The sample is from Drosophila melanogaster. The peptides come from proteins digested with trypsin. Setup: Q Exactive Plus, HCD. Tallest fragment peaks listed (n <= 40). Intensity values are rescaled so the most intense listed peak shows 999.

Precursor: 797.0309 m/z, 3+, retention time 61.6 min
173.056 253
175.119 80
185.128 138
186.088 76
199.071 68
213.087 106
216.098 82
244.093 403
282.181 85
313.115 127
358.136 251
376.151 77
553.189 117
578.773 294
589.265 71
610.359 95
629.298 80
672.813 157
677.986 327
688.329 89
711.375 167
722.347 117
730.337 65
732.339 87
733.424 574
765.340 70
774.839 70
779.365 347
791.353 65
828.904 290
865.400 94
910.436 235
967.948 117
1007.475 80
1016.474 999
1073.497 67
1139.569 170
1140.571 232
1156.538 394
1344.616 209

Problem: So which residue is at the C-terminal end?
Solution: R (arginine).

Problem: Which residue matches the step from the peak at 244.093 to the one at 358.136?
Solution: Observed 114.043, residue mass 114.043, matched to asparagine (N).

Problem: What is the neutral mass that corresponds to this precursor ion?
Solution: By the relation M = (m/z − 1.00728) × 3, M is 2388.071 Da.

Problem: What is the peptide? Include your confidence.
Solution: DGANPDYVNVSTPGHGSSTNAYR(+10.01) - firm, 99%

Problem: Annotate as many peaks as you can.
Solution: {"y1": 185.128, "y8": 865.400, "y11": 1156.538, "y11^2": 578.773, "y12^2": 629.298, "y13": 1344.616, "y13^2": 672.813, "y14^2": 722.347, "y15^2": 779.365, "y16^2": 828.904, "y17^2": 910.436, "y18^2": 967.948, "y19^2": 1016.474, "y20^2": 1073.497, "b2": 173.056, "b3": 244.093, "b4": 358.136, "b16^2": 791.353, "y19-H2O^2": 1007.475, "b6-NH3": 553.189, "a3": 216.098, "internal AN": 186.088, "internal PD": 213.087, "internal PDY": 376.151, "internal PDYVN": 589.265, "internal PDYVNV": 688.329}

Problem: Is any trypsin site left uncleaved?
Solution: Zero missed sites.

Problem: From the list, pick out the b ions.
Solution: b2, b3, b4 and b16.

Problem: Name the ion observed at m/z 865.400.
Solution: The peak at m/z 865.400 is assigned to y8, which represents the last 8 residues (GSSTNAYR), charge 1+.

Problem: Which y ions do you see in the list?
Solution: y1, y8, y11, y12, y13, y14, y15, y16, y17, y18, y19 and y20.